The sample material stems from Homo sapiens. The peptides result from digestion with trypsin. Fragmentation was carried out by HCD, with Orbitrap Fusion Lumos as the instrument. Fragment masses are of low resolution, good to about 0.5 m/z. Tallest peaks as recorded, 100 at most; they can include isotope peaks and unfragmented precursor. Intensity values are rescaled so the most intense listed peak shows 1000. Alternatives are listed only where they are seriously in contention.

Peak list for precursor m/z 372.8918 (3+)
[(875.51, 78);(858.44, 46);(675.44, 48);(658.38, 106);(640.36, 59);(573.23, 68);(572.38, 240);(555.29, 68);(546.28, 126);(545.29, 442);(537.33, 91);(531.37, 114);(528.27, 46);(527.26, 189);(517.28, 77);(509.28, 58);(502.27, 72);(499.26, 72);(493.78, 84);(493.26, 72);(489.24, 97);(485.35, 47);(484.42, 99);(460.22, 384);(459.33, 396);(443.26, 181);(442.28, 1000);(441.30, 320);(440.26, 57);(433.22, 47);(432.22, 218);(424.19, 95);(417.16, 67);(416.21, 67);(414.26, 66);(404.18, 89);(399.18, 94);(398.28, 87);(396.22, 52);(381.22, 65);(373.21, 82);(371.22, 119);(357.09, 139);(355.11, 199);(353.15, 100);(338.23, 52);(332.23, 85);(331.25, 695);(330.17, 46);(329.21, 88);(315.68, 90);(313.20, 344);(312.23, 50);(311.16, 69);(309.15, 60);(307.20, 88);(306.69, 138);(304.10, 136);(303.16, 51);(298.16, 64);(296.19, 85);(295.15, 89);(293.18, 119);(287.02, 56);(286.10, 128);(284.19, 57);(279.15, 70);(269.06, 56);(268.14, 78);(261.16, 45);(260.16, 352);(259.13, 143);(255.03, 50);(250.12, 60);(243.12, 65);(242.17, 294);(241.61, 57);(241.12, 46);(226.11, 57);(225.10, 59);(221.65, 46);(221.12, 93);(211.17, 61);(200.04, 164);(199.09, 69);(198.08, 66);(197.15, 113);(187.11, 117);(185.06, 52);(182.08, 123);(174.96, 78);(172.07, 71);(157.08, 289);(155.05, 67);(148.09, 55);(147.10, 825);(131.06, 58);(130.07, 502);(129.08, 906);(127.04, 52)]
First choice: LKSSELQAIK
Confidence: 99%
Theoretical neutral mass: 1115.6550 Da
Error: -1.3 ppm
Matched intensity: 50%
Backbone bonds with an ion: 9 of 9
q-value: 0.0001
Protein match: RNA-binding protein Raly (RALY, Q9UKM9)
Stretches of unproven order: none
Ion assignments:
  147.10 y(1)
  260.16 y(2)
  331.25 y(3)
  459.33 y(4)
  572.38 y(5)
  875.51 y(8)
  502.27 y(9)^2
  242.17 b(2)
  329.21 b(3)
  416.21 b(4)
  545.29 b(5)
  658.38 b(6)
  129.08 y(1)-H2O
  313.20 y(3)-H2O
  441.30 y(4)-H2O
  442.28 y(4)-NH3
  311.16 b(3)-H2O
  398.28 b(4)-H2O
  399.18 b(4)-NH3
  527.26 b(5)-H2O
  640.36 b(6)-H2O
  443.26 y(4)-NH3 iso1
  546.28 b(5) iso1
  573.23 y(5) iso1